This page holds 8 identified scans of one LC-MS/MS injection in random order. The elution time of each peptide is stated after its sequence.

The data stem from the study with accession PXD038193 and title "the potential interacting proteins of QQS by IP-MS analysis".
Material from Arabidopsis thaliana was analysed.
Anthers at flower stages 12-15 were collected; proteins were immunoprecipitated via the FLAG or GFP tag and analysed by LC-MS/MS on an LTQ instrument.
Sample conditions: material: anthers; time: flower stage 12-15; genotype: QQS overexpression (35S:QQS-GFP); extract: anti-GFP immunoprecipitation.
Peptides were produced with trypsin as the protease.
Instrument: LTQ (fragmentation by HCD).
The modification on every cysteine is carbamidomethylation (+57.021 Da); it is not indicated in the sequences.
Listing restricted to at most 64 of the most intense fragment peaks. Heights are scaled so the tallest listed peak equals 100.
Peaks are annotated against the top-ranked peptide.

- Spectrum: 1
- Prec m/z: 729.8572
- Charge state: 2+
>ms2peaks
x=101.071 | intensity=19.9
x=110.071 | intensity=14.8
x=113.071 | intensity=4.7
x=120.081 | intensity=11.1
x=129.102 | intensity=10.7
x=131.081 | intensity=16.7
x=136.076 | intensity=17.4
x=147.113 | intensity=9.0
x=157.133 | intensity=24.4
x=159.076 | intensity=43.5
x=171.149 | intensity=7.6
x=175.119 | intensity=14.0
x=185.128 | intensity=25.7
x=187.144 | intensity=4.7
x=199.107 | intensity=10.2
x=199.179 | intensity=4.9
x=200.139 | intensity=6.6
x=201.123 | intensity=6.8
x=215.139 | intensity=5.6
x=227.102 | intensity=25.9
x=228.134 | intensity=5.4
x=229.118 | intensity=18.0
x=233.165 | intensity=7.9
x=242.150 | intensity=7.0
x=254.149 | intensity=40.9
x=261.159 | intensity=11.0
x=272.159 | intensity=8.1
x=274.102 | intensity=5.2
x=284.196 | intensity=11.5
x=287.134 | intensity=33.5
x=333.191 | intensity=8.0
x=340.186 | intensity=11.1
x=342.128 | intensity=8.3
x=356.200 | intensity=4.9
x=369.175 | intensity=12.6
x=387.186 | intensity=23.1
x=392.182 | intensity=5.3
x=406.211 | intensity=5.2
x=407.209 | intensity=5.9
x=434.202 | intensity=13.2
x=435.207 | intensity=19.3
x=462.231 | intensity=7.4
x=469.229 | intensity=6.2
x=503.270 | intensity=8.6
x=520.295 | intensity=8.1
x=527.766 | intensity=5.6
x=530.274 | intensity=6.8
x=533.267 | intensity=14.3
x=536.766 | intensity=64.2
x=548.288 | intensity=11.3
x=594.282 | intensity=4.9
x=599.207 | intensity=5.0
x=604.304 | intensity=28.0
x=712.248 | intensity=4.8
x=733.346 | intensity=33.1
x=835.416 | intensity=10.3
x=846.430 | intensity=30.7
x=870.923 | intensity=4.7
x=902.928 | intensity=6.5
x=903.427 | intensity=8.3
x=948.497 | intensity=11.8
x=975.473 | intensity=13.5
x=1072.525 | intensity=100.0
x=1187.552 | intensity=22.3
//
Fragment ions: y1+ at 175.119 | y3+ at 333.191 | y4+ at 462.231 | y5+ at 533.267 | y6+ at 604.304 | y7+ at 733.346 | y8+ at 846.430 | y9+ at 975.473 | y10+ at 1072.525 | y10++ at 536.766 | y11+ at 1187.552 | y11++ at 594.282 | b2+ at 159.076 | b3+ at 272.159 | b4+ at 387.186 | y10-H2O++ at 527.766 | b3-H2O+ at 254.149 | b4-H2O+ at 369.175 | a2+ at 131.081 | int. TL-CO at 187.144 | int. PE-CO at 199.107 | int. LD-CO at 201.123 | int. TL at 215.139 | int. PE at 227.102 | int. LD at 229.118 | int. PEL at 340.186 | int. DPE at 342.128 | int. PELE at 469.229
Leading candidate: GTLDPELEAAEASR
Reliability: 99%
Could also be: none
Elution time: 29.8 minutes

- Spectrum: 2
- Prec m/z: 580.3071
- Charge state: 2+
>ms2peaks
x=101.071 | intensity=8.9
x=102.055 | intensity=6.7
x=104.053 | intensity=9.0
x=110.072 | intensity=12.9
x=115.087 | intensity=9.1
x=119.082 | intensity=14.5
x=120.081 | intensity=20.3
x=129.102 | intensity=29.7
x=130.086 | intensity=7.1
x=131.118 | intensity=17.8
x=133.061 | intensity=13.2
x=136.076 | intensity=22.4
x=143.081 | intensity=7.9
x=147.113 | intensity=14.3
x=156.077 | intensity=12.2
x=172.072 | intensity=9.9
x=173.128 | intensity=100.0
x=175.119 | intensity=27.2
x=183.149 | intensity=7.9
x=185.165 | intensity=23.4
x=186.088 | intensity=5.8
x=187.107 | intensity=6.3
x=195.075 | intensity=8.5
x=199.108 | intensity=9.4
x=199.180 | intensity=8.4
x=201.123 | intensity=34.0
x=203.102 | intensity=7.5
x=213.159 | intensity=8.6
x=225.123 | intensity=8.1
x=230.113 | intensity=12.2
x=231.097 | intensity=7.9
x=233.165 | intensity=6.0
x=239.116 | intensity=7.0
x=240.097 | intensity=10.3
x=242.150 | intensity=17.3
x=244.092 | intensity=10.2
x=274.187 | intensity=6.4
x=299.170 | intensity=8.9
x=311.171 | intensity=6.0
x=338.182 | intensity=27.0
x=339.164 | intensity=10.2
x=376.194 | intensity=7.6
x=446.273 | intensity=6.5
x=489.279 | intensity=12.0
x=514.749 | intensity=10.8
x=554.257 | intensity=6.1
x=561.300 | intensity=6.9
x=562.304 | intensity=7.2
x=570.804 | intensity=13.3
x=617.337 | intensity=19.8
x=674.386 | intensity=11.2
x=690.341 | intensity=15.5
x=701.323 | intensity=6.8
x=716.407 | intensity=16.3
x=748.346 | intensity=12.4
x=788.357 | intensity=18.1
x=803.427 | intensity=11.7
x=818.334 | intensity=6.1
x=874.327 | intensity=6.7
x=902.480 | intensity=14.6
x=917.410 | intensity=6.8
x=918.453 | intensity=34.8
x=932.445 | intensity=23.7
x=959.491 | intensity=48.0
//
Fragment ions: y1+ at 175.119 | y3+ at 376.194 | y4+ at 489.279 | y5+ at 617.337 | y6+ at 716.407 | y9+ at 959.491 | b2+ at 201.123 | a2+ at 173.128 | int. GGE at 244.092 | Q immonium at 101.071 | E immonium at 102.055
Leading candidate: SLGGEVQLNSR
Reliability: 99%
Could also be: none
Elution time: 19.3 minutes

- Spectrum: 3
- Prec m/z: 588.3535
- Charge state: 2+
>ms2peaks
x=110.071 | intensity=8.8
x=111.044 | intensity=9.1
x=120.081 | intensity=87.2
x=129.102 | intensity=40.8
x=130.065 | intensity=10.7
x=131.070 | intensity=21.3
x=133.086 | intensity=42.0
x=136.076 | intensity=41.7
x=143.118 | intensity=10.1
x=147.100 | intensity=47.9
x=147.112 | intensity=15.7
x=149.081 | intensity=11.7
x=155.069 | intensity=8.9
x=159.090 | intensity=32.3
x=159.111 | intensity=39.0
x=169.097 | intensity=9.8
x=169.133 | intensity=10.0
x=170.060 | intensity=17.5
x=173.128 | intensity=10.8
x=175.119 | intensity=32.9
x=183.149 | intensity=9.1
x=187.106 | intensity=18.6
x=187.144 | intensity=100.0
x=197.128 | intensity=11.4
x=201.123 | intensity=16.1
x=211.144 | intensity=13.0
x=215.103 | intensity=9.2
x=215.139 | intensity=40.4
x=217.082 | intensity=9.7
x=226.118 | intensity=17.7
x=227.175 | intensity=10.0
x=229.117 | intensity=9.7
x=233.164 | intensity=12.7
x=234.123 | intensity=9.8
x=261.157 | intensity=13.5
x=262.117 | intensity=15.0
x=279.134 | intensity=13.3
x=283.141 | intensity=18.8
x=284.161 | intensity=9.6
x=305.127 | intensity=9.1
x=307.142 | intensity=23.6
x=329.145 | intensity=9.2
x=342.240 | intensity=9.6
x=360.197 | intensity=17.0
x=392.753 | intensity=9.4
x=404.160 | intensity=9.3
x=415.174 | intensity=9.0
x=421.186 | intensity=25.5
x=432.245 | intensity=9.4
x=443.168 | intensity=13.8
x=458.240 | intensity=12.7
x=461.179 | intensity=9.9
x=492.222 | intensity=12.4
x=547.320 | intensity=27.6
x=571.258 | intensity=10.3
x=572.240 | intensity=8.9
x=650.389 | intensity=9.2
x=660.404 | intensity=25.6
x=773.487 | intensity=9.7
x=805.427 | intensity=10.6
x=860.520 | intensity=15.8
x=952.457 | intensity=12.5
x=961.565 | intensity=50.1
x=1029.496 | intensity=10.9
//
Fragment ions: y1+ at 175.119 | y5+ at 547.320 | y6+ at 660.404 | y7+ at 773.487 | y8+ at 860.520 | y9+ at 961.565 | b2+ at 215.139 | b2-H2O+ at 197.128 | a2+ at 187.144
Leading candidate: TITSLLSITAR
Reliability: 99%
Could also be: none
Elution time: 47.1 minutes

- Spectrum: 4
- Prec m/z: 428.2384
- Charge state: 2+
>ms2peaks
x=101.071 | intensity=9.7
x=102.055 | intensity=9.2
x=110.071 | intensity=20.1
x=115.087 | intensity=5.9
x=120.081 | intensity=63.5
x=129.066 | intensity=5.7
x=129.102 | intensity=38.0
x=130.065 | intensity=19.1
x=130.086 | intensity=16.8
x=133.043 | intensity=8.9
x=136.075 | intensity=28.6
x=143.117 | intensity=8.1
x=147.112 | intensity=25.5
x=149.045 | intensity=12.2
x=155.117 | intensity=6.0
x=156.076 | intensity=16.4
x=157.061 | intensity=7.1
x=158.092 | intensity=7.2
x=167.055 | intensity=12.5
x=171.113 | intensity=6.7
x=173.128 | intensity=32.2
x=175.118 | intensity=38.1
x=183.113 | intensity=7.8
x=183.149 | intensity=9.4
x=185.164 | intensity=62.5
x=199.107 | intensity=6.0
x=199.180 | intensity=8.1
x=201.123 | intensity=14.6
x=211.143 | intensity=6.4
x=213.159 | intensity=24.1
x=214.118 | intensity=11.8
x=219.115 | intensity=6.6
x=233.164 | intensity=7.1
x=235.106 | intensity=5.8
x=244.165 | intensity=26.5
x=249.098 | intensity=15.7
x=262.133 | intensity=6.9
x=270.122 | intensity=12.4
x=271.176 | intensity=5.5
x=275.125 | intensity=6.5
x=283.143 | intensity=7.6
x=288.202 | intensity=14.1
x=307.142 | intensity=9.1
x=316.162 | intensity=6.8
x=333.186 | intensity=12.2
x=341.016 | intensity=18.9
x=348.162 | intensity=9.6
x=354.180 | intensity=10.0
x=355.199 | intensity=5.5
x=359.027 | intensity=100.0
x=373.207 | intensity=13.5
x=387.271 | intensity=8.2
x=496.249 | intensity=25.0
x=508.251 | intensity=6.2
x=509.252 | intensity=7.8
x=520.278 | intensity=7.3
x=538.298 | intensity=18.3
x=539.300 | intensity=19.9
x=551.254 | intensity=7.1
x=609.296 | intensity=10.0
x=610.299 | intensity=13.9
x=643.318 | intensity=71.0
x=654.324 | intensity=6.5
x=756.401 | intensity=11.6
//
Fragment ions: y1+ at 175.118 | y3+ at 333.186 | y4+ at 496.249 | y5+ at 643.318 | y6+ at 756.401 | b2+ at 213.159 | y1-NH3+ at 158.092 | y3-NH3+ at 316.162 | a2+ at 185.164 | F immonium at 120.081 | Y immonium at 136.075
Leading candidate: VLFYTGR
Reliability: 99%
Could also be: none
Elution time: 25.9 minutes

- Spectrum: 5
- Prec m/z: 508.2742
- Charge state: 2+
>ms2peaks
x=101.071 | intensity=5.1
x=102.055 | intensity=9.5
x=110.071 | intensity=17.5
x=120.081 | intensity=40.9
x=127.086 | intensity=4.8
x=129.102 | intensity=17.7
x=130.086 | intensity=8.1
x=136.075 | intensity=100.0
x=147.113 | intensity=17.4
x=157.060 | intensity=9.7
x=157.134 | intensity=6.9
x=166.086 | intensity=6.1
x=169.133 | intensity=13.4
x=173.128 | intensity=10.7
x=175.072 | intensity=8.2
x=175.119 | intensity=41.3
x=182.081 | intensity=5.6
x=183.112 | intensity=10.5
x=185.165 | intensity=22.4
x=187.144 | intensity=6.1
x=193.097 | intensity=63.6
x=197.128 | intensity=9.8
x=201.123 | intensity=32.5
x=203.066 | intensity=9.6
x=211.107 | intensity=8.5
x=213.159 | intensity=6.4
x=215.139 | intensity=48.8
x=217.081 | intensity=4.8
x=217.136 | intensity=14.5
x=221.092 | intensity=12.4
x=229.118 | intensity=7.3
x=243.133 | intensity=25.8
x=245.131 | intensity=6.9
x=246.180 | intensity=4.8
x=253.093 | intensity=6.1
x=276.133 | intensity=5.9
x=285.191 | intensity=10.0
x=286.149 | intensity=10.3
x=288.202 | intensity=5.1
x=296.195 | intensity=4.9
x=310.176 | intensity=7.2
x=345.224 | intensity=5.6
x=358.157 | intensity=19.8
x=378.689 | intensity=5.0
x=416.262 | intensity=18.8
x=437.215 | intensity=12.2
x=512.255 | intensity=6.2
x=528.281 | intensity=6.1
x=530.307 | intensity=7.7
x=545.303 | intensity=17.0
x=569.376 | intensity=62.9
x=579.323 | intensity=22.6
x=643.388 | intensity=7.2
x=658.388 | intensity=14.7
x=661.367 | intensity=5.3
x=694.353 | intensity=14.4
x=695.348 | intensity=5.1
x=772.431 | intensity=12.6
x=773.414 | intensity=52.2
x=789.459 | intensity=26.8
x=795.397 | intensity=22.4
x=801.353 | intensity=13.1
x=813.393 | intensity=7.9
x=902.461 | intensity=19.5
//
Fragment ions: y1+ at 175.119 | y2+ at 288.202 | y3+ at 345.224 | y4+ at 416.262 | y5+ at 545.303 | y6+ at 658.388 | y7+ at 773.414 | y8+ at 902.461 | b2+ at 243.133 | b3+ at 358.157 | y5-NH3+ at 528.281 | a2+ at 215.139 | E immonium at 102.055
Leading candidate: LEDLEAGLR
Reliability: 99%
Could also be: none
Elution time: 25.7 minutes

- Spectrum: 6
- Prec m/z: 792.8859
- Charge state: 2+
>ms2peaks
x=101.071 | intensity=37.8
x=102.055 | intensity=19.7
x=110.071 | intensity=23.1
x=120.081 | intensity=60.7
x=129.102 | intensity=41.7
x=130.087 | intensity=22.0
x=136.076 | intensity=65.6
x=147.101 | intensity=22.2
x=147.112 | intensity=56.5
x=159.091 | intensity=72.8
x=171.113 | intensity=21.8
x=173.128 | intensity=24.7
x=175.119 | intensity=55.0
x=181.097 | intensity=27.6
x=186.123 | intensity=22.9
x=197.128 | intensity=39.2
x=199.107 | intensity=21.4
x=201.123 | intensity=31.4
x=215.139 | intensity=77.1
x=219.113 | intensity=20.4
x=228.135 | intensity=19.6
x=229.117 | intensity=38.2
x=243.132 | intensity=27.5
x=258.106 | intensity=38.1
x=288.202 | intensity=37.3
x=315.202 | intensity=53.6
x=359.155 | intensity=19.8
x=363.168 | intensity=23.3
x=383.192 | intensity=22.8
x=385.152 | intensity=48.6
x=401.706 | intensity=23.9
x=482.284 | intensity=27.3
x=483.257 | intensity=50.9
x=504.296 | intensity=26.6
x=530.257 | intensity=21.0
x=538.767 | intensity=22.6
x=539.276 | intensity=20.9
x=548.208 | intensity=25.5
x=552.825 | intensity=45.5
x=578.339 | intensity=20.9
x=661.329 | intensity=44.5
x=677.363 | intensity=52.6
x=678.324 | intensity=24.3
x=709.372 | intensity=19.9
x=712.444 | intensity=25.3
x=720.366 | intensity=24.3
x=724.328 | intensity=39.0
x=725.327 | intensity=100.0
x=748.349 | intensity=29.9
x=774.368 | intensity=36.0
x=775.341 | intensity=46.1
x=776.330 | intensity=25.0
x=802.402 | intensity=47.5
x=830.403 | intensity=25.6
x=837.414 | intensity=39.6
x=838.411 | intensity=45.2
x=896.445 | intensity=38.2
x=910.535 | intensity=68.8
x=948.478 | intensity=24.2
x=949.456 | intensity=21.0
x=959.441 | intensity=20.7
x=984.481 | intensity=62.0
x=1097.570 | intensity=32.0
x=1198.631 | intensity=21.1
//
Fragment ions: y1+ at 147.112 | y7+ at 724.328 | y8+ at 837.414 | y9+ at 984.481 | y10+ at 1097.570 | y11+ at 1198.631 | b3+ at 258.106 | b7+ at 748.349 | y1-H2O+ at 129.102 | y1-NH3+ at 130.087 | y2-NH3+ at 201.123 | E immonium at 102.055 | F immonium at 120.081
Leading candidate: AADETLFLCSTASAK
Reliability: 99%
Could also be: none
Elution time: 34.8 minutes

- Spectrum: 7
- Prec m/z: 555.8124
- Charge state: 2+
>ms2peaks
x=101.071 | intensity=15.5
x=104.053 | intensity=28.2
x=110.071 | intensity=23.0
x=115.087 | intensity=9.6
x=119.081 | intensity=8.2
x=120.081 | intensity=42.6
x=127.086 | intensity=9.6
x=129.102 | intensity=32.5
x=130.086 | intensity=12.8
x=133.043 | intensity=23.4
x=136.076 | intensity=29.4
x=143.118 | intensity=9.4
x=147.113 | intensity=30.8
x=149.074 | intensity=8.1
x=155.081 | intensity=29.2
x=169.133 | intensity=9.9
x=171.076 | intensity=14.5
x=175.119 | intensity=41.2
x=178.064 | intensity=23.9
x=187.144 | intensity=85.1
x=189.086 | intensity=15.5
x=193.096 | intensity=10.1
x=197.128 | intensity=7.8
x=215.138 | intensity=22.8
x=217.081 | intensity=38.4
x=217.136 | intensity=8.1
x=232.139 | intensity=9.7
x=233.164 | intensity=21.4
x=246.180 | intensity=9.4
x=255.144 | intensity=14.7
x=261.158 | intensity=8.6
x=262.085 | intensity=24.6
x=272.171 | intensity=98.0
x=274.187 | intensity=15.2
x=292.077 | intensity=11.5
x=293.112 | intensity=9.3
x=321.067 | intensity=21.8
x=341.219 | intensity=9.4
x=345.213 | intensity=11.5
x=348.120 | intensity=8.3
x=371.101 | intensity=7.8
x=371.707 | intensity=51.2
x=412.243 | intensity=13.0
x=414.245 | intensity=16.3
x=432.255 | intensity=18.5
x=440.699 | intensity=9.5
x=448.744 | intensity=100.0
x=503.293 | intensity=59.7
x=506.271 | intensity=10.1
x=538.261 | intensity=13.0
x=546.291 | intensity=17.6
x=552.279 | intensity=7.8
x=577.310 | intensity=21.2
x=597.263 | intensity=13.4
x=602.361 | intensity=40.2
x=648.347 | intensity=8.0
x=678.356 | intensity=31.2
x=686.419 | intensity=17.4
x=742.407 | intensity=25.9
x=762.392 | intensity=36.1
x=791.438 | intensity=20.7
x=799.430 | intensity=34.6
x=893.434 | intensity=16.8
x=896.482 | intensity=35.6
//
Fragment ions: y1+ at 147.113 | y3+ at 345.213 | y5+ at 546.291 | y7+ at 742.407 | y7++ at 371.707 | y8+ at 799.430 | y9+ at 896.482 | y9++ at 448.744 | b2+ at 215.138 | y1-H2O+ at 129.102 | y1-NH3+ at 130.086 | b2-H2O+ at 197.128 | a2+ at 187.144 | int. PGPVSN at 552.279
Leading candidate: TLPGPVSNPTK
Reliability: 99%
Could also be: none
Elution time: 17.1 minutes

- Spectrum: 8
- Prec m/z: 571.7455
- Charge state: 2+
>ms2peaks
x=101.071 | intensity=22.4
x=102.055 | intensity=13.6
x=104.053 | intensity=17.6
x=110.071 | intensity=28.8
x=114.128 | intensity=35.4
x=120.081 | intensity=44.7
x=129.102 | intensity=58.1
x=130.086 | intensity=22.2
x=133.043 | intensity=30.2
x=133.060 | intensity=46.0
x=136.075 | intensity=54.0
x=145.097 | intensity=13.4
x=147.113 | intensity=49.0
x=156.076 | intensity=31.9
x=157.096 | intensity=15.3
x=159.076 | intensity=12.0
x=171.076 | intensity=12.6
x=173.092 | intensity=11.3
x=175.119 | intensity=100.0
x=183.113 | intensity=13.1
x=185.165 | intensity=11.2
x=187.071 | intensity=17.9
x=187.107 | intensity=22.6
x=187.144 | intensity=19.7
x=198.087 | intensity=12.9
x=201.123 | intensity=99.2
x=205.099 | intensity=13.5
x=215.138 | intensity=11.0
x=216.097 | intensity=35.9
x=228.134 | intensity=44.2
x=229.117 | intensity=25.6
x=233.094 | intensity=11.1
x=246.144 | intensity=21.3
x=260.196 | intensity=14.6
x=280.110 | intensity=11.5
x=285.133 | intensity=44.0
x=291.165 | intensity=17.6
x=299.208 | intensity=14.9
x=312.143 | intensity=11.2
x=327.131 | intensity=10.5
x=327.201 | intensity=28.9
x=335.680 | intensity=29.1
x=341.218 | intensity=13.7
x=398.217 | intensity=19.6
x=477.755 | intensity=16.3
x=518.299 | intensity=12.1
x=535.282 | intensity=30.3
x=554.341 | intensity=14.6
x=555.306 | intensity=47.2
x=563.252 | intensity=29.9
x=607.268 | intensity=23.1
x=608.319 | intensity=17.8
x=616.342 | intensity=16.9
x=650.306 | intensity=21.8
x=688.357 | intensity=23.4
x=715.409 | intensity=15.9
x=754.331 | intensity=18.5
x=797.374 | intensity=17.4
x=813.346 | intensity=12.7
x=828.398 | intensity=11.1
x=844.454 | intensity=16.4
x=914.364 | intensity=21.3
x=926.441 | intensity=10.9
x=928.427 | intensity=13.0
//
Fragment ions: y1+ at 147.113 | y3+ at 291.165 | y6+ at 607.268 | y7+ at 754.331 | y8+ at 914.364 | b2+ at 229.117 | y1-H2O+ at 129.102 | y1-NH3+ at 130.086 | a2+ at 201.123 | F immonium at 120.081 | C(cam) immonium at 133.043
Leading candidate: DICFSNDGSK
Reliability: 99%
Could also be: none
Elution time: 16.1 minutes